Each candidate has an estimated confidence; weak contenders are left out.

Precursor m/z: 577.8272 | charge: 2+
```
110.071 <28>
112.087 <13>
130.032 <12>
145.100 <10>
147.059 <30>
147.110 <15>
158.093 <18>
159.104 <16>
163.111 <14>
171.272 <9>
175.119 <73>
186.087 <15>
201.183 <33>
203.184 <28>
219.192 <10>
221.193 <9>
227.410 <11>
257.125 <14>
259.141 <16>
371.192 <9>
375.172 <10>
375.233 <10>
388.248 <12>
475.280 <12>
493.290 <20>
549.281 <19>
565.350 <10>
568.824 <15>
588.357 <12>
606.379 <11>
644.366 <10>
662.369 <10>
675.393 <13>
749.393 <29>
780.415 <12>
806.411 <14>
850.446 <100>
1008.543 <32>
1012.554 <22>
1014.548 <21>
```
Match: (+304.21)-TSIC(+71.04)VTR
Confidence: 90%
Runners-up: none in contention
Calculated monoisotopic mass: 1153.6432 Da | Matched intensity: 36% | Measured neutral mass: 1153.640 Da
Peak annotations: 175.119: y1, 375.233: y3, 549.281: y4, 662.369: y5, 749.393: y6, 493.290: b2, 606.379: b3, 780.415: b4, 158.093: y1-NH3, 259.141: y2-NH3, 644.366: y5-H2O, 475.280: b2-H2O, 588.357: b3-H2O, 568.824: parent-H2O^2, 112.087: imm(R-NH3)

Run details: Source organism: Capra hircus. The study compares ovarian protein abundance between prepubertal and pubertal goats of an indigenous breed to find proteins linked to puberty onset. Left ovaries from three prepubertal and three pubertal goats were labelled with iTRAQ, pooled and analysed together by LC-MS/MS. Experimental condition: strain: Anhui white goat; material: ovary; itraq mix: prepubertal and pubertal ovaries. The proteins had been digested by trypsin. The spectra were recorded on Q Exactive HF.